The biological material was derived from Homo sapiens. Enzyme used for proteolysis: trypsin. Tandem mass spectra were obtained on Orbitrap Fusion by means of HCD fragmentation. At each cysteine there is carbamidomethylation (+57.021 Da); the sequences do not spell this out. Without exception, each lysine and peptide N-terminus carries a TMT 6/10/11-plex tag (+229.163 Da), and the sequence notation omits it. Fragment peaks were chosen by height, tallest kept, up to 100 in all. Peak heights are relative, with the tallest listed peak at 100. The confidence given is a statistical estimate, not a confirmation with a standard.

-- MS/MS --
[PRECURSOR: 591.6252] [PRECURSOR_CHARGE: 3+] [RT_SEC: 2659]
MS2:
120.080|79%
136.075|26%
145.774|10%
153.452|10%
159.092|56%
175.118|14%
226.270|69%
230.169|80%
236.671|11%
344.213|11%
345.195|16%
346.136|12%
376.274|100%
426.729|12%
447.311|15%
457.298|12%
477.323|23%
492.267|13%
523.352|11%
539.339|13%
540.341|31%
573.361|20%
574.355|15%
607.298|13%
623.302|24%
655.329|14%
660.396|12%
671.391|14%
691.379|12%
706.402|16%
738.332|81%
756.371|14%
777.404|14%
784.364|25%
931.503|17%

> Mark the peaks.
| m/z | ion |
|---|---|
| 120.08 | F immonium |
| 230.17 | tag ion |
| 345.20 | b1 |
| 376.27 | y1 |
| 477.32 | y2 |
| 492.27 | b2 |
| 573.36 | y3-18 |
| 623.30 | b3 |
| 706.40 | y4 |
| 738.33 | b4 |

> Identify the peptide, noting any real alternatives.
DFMDPTMDNTK (0.99)

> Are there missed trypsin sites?
No missed sites.

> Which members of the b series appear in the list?
b1, b2, b3 and b4.

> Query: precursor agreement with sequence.
The calculated m/z comes out at 591.6248, for an error of +0.6 ppm.